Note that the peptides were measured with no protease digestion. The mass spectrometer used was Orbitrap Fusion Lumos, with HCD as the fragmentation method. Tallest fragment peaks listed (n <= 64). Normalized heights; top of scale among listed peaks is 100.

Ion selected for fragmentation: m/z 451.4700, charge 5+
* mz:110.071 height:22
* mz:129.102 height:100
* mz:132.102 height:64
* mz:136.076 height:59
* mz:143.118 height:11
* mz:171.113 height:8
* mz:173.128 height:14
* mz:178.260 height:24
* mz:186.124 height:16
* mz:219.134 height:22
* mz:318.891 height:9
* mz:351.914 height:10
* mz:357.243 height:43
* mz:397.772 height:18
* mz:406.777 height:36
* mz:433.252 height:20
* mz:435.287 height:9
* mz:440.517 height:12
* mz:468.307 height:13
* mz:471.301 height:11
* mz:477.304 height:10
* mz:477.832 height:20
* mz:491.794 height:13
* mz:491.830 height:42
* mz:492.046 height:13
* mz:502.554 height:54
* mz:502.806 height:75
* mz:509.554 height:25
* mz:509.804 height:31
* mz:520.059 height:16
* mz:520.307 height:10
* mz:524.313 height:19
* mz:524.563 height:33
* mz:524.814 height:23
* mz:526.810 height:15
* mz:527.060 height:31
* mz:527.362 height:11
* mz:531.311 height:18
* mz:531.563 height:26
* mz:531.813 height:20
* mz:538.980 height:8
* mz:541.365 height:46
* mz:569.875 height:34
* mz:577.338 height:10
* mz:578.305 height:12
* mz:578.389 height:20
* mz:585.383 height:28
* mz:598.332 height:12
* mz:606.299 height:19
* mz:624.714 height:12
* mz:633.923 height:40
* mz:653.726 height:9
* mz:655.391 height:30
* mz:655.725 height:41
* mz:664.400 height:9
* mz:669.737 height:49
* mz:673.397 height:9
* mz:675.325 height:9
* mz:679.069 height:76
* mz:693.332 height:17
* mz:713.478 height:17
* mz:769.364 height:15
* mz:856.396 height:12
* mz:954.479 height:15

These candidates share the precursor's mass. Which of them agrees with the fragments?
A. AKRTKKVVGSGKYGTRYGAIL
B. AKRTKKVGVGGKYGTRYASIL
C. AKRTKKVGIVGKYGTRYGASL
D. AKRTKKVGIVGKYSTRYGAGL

Best fit: C
Ion matches (b and y): 5 for A, 6 for B, 14 for C and 11 for D.

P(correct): 99%
Explained peaks:
  132.102 y1
  136.076 Imm-Y
  219.134 y2
  357.243 b6++
  397.772 b7-H2O++
  406.777 b7++
  435.287 b8++
  477.304 b13+++
  491.830 b9++
  541.365 b10++
  569.875 b11++
  585.383 b5
  633.923 b12++
  655.391 b18+++
  655.725 b18+++ 13C
  679.069 b19+++
  713.478 b6